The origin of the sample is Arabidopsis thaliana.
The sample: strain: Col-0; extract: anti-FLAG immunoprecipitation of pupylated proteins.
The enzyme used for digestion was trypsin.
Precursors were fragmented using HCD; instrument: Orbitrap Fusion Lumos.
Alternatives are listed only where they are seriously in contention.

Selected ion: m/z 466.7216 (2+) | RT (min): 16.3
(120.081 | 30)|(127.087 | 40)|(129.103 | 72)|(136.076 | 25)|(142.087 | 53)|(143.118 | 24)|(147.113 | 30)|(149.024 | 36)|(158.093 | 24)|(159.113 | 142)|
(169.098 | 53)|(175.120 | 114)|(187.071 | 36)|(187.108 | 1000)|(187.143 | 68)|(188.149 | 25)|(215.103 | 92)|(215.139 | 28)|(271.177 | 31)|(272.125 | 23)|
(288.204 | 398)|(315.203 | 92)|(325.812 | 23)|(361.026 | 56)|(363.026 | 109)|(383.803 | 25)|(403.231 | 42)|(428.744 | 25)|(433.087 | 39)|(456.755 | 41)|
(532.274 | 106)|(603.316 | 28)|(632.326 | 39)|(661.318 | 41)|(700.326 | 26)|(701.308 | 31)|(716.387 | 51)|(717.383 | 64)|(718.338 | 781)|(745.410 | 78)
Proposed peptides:
  DVGEEDLR: 0.99
Chemical formula: C37H61N11O17
Monoisotopic mass: 931.4247 Da
Share of listed intensity explained: 68%
Neutral mass: 931.429 Da
Peaks accounted for: 158.093 (y1-NH3) | 175.120 (y1) | 187.071 (int(GE)) | 187.108 (a2) | 215.103 (b2) | 271.177 (y2-NH3) | 272.125 (b3) | 288.204 (y2) | 403.231 (y3) | 532.274 (y4) | 661.318 (y5) | 700.326 (y6-H2O) | 701.308 (y6-NH3) | 718.338 (y6)